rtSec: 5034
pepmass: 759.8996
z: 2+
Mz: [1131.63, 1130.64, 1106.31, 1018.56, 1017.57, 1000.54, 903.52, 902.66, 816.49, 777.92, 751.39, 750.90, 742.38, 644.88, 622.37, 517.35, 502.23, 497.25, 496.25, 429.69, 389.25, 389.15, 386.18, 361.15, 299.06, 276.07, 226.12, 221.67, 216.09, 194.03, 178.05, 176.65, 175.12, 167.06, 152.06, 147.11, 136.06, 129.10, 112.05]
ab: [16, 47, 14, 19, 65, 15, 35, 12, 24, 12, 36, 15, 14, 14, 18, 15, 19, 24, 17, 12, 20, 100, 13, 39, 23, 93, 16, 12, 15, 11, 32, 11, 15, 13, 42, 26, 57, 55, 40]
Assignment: C(+57.02)DILNSGELKNKK [0.99]
PTMs: carbamidomethylation on C1
Precursor error: -1.7 ppm
Share of listed intensity explained: 58%
Bond coverage: 8 of 12
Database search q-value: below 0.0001
From protein: Pyruvate kinase (pyk, Q99TG5)
Position in protein: 144-156
Protein's organism: Staphylococcus aureus
Order not shown by the fragments: C1-D2, G7-L9, N11-K12
Assignments: 389.15 -> b3 | 276.07 -> b2 | 1017.57 -> y9 | 129.10 -> y1-H2O | 1130.64 -> y10 | 361.15 -> a3 | 751.39 -> p-NH3(2+) | 903.52 -> y8 | 147.11 -> y1 | 816.49 -> y7 | 389.25 -> y3 | 502.23 -> b4 | 622.37 -> y11(2+) | 517.35 -> y4 | 1000.54 -> y9-NH3 | 750.90 -> p-H2O(2+)

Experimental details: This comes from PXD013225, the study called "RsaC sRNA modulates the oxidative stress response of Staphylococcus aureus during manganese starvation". The origin of the sample is Staphylococcus aureus. Experimental condition: material: cytoplasmic proteins; method: label-free nanoLC-MS/MS. The peptides come from proteins digested with trypsin.